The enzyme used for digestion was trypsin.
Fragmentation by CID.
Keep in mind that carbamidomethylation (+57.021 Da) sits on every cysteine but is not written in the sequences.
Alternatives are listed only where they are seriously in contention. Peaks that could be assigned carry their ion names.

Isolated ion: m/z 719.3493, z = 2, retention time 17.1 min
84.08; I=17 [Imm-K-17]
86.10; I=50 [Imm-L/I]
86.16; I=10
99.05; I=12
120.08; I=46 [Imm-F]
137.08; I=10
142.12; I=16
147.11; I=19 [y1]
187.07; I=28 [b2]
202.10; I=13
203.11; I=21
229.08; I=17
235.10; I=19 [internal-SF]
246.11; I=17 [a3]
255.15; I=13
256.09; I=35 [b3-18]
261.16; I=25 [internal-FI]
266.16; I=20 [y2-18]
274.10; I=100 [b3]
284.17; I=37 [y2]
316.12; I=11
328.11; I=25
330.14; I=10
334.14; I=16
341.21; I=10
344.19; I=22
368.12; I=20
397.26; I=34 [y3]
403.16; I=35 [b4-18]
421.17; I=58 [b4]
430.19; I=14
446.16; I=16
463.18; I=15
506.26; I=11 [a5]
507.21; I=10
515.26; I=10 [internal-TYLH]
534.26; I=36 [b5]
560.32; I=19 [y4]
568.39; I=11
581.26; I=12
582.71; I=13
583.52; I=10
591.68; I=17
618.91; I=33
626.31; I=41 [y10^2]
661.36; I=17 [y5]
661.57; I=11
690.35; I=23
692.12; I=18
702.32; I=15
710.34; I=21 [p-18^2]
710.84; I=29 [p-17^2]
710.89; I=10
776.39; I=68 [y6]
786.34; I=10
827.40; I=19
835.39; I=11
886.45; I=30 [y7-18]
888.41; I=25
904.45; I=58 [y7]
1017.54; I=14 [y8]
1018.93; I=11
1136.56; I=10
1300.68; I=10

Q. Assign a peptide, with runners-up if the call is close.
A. DASFIQN[Deamidated]TYLHK
Probability correct: 98%
Other candidates: n/a

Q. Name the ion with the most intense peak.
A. What appears at m/z 274.10 is b3, namely the first 3 residues (DAS), charge 1+.

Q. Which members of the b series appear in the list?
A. b2, b3, b4 and b5.

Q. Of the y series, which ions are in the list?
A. y1, y2, y3, y4, y5, y6, y7, y8 and y10.

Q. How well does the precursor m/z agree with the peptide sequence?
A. The theoretical value, m/z 719.3541, yields a relative error of -6.6 ppm.